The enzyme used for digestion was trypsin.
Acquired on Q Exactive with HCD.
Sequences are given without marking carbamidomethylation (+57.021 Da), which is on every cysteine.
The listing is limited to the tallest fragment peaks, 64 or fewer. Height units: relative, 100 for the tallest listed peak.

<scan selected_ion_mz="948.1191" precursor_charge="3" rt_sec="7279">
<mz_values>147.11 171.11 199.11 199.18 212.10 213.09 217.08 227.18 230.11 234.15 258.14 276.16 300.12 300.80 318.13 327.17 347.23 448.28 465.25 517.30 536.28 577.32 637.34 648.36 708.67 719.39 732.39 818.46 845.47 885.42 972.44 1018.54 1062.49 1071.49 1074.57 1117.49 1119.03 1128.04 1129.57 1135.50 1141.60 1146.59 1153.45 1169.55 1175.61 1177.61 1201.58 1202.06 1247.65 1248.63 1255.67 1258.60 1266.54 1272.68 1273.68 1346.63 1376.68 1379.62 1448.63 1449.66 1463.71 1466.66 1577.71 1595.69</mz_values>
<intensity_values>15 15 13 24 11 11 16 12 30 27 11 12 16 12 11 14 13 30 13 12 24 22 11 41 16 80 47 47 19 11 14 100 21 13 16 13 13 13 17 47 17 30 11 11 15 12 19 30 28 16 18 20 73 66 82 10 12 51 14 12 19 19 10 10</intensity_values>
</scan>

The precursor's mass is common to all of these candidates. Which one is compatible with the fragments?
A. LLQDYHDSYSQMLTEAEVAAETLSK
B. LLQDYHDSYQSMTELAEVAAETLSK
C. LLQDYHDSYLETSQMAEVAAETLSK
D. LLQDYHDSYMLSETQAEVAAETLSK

D (LLQDYHDSYMLSETQAEVAAETLSK).

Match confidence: confident, 99%
What each peak is: 147.11 [y1] | 171.11 [int(VA)] | 199.18 [a2] | 212.10 [int(TQ-H2O)] | 217.08 [int(SE)] | 227.18 [b2] | 230.11 [int(TQ)] | 234.15 [y2] | 300.12 [int(SET-H2O)] | 318.13 [int(SET)] | 347.23 [y3] | 448.28 [y4] | 465.25 [y9-H2O++] | 577.32 [y5] | 648.36 [y6] | 719.39 [y7] | 818.46 [y8] | 885.42 [b7] | 972.44 [b8] | 1018.54 [y10] | 1062.49 [b18++] | 1117.49 [b9-H2O] | 1129.57 [y11-NH3] | 1135.50 [b9] | 1146.59 [y11] | 1247.65 [y12] | 1266.54 [b10] | 1376.68 [y13] | 1379.62 [b11] | 1463.71 [y14] | 1466.66 [b12] | 1577.71 [b13-H2O] | 1595.69 [b13]